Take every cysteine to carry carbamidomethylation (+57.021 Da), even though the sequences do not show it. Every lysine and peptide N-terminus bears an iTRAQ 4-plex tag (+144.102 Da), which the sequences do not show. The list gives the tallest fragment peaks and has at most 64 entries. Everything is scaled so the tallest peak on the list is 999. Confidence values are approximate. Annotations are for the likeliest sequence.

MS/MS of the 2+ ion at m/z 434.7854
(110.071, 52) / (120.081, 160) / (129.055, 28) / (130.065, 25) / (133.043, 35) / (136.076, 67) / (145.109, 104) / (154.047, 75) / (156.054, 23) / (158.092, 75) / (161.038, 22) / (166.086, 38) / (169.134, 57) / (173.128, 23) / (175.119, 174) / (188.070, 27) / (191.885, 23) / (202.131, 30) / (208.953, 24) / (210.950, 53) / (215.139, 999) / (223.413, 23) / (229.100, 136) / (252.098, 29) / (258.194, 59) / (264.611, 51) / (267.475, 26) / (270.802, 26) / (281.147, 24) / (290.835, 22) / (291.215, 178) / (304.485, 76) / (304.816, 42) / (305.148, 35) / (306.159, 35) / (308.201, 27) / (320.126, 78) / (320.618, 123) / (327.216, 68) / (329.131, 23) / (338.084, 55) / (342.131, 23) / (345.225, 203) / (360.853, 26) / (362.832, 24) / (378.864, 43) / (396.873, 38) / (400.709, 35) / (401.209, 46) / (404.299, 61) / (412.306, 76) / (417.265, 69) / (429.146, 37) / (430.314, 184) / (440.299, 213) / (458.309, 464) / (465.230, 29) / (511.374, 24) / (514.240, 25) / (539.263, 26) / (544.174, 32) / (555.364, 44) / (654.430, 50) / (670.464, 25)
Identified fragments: y2 = 215.139, b3 = 458.309, b3-18 = 440.299, b2 = 345.225, a3 = 430.314, tag ion = 145.109, b2-18 = 327.216, b1 = 258.194, b5 = 654.430, b4 = 555.364
Proposed peptide: ISLPVPV (prob. 70%); alternatively LSLPVPV (prob. 20%)
I/L variants: identical fragment masses.
Observed mass: 867.556 Da

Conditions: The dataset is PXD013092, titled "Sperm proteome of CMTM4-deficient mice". The sample analysed here came from Mus musculus. The proteins had been digested by trypsin. Data were collected on Q Exactive.